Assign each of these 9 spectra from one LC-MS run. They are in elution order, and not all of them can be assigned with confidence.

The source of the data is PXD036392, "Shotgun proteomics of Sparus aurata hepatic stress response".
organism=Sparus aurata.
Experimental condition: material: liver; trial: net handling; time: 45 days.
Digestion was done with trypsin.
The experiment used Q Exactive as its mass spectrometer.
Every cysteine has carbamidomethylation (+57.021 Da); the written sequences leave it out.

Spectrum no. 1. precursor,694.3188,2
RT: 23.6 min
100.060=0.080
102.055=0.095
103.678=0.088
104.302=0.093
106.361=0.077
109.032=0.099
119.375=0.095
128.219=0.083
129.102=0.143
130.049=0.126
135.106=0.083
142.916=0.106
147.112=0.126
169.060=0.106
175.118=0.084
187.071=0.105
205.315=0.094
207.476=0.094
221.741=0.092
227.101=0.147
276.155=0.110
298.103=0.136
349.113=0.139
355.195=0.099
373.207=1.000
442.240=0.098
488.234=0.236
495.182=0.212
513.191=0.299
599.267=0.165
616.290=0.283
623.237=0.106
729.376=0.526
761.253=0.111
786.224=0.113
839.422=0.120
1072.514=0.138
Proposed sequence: EGENTQIQDPEK [0.99]
Backbone bonds with an ion: 8 of 11; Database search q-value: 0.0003
Matched peaks: 147.112 y1; 276.155 y2; 373.207 y3; 488.234 y4; 616.290 y5; 729.376 y6; 1072.514 y9; 187.071 b2; 129.102 y1-H2O; 355.195 y3-H2O; 599.267 y5-NH3; 839.422 y7-H2O; 169.060 b2-H2O; 298.103 b3-H2O; 513.191 b5-H2O; 102.055 a1; 227.101 internal-PE

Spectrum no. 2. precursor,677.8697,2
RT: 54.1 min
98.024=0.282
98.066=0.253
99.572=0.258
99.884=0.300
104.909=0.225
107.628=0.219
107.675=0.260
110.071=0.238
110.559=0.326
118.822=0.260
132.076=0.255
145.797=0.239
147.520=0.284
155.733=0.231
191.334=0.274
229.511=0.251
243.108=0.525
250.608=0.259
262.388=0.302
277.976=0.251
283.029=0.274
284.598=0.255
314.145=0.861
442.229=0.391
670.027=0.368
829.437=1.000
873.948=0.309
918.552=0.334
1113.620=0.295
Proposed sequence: NQALVPAGGADLTK [0.60] or other [0.40]
Matched peaks: 829.437 y9; 243.108 b2; 314.145 b3

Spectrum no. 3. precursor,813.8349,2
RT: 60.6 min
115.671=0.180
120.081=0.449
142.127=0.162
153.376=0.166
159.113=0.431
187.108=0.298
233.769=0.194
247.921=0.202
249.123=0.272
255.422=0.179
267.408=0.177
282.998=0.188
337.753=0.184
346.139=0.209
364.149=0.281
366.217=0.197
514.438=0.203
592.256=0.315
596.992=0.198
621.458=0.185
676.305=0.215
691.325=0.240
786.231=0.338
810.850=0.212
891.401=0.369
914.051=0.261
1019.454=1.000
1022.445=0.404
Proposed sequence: SVECEMAEVSDDAGK [0.90]
Backbone bonds with an ion: 5 of 14; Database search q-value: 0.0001
Matched peaks: 592.256 y6; 691.325 y7; 891.401 y9; 1022.445 y10; 187.108 b2; 159.113 a2

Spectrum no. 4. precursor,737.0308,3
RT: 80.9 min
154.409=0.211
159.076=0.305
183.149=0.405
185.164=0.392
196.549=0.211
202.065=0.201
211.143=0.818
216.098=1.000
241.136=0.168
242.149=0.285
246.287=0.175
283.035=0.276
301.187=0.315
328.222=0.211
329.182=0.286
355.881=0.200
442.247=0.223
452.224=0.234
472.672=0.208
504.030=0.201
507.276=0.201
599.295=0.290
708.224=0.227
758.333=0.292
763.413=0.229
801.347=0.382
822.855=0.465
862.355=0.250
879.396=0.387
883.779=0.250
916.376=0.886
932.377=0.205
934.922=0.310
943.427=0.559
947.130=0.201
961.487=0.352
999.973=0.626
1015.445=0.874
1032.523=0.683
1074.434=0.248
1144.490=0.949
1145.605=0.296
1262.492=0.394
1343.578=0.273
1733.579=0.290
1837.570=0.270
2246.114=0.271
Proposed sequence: LPLQLEDAVRPDGEGEEEGR [0.90]
Backbone bonds with an ion: 7 of 19; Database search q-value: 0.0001
Matched peaks: 862.355 y8; 1074.434 y10; 758.333 y14(2+); 822.855 y15(2+); 879.396 y16(2+); 943.427 y17(2+); 999.973 y18(2+); 211.143 b2; 934.922 y17-NH3(2+); 183.149 a2
Probably co-isolated: SAGLEVDSDFGGYR [z=2] - 159.076 b2; 216.098 b3; 329.182 b4; 452.224 y4; 599.295 y5; 801.347 y7; 916.376 y8; 1015.445 y9; 1144.490 y10

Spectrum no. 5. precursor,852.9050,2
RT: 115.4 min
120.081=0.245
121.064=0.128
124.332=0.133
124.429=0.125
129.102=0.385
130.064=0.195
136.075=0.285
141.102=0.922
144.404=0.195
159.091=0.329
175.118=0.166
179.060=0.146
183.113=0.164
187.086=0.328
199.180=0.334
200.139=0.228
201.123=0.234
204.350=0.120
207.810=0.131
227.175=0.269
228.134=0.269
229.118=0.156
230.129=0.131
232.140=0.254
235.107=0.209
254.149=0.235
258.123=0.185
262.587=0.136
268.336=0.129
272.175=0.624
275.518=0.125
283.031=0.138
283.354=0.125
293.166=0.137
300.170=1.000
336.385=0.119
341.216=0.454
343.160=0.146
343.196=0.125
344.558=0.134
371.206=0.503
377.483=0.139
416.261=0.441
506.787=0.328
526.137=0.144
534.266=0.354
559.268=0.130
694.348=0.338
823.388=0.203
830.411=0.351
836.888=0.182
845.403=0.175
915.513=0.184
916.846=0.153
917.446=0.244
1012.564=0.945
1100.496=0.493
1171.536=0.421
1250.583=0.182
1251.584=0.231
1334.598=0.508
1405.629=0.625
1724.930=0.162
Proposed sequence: LWAYANYEYDALGR [0.99]
Backbone bonds with an ion: 9 of 13; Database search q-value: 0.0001
Matched peaks: 175.118 y1; 232.140 y2; 416.261 y4; 694.348 y6; 823.388 y7; 1100.496 y9; 1171.536 y10; 1334.598 y11; 1405.629 y12; 300.170 b2; 371.206 b3; 534.266 b4; 272.175 a2; 136.075 immonium Y; 159.091 immonium W

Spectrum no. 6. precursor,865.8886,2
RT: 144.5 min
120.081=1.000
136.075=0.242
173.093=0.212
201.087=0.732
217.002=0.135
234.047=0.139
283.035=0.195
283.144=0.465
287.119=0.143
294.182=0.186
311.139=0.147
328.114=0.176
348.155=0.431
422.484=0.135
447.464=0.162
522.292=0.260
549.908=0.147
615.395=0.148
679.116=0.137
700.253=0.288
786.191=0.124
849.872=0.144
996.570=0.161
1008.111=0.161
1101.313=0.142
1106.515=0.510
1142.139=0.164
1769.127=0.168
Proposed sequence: AEFYNPDDWADIFK [0.90]
Backbone bonds with an ion: 5 of 13; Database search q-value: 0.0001
Matched peaks: 294.182 y2; 522.292 y4; 1106.515 y9; 201.087 b2; 348.155 b3; 173.093 a2; 283.144 internal-FY-CO; 311.139 internal-FY; 328.114 internal-PDD; 700.253 internal-PDDWAD; 120.081 immonium F; 136.075 immonium Y

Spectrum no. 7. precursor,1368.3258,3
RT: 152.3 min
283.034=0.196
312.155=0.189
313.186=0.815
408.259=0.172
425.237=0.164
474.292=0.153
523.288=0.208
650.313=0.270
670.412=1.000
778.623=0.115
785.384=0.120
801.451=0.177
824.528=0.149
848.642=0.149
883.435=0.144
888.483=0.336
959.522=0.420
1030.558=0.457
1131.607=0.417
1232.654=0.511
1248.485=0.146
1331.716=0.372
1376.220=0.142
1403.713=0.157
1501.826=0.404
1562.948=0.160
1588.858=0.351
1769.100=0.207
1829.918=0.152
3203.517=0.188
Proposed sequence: QALLDSGYFGDDILCHFCASMISGLVTTAASMPVDIVK [0.90]
Backbone bonds with an ion: 12 of 37; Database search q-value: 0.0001
Matched peaks: 474.292 y4; 670.412 y6; 801.451 y7; 888.483 y8; 959.522 y9; 1030.558 y10; 1131.607 y11; 1232.654 y12; 1331.716 y13; 1501.826 y15; 1588.858 y16; 313.186 b3; 408.259 b4-H2O; 523.288 b5-H2O; 312.155 internal-PVD; 425.237 internal-PVDI

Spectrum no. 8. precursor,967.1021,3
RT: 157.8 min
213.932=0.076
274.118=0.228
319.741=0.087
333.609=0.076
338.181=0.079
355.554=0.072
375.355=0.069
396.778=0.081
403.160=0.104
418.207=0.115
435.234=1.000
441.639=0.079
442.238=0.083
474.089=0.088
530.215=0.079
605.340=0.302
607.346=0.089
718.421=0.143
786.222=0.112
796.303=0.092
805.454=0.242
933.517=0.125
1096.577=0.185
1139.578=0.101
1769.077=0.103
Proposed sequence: SWEMFDEMIGTAEEFYQSLGIPYR [0.90]
Backbone bonds with an ion: 10 of 23; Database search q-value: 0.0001
Matched peaks: 338.181 y2; 435.234 y3; 605.340 y5; 718.421 y6; 805.454 y7; 933.517 y8; 1096.577 y9; 274.118 b2; 403.160 b3; 796.303 b6; 418.207 y3-NH3

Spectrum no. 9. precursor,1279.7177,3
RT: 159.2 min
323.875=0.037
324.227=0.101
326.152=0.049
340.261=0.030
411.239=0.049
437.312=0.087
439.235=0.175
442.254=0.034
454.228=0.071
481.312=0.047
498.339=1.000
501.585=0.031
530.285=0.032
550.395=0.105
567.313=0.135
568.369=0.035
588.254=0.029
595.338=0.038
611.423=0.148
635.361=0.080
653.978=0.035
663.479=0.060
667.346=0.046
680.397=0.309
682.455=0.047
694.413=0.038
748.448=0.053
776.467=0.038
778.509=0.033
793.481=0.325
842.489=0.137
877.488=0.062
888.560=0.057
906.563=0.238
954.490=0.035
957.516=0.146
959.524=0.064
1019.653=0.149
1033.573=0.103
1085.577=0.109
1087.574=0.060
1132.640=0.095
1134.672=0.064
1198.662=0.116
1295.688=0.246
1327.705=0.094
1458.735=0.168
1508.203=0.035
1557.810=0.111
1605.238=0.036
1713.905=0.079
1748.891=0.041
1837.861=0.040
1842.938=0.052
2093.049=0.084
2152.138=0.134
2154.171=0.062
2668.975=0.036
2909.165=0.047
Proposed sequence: DQPIILILLDIPPMLPVLEGVVMELQDCALPLLR [0.99]
Backbone bonds with an ion: 21 of 33; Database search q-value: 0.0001
Matched peaks: 498.339 y4; 611.423 y5; 682.455 y6; 842.489 y7; 957.516 y8; 1085.577 y9; 1198.662 y10; 1327.705 y11; 1458.735 y12; 1557.810 y13; 1713.905 y15; 1842.938 y16; 2152.138 y19; 1295.688 y23(2+); 454.228 b4; 567.313 b5; 680.397 b6; 793.481 b7; 906.563 b8; 1019.653 b9; 1134.672 b10; 481.312 y4-NH3; 888.560 b8-H2O; 324.227 internal-PII; 326.152 internal-PPM; 340.261 internal-IIL; 437.312 internal-PIIL; 439.235 internal-IPPM; 550.395 internal-PIILI; 635.361 internal-PPMLPV; 663.479 internal-PIILIL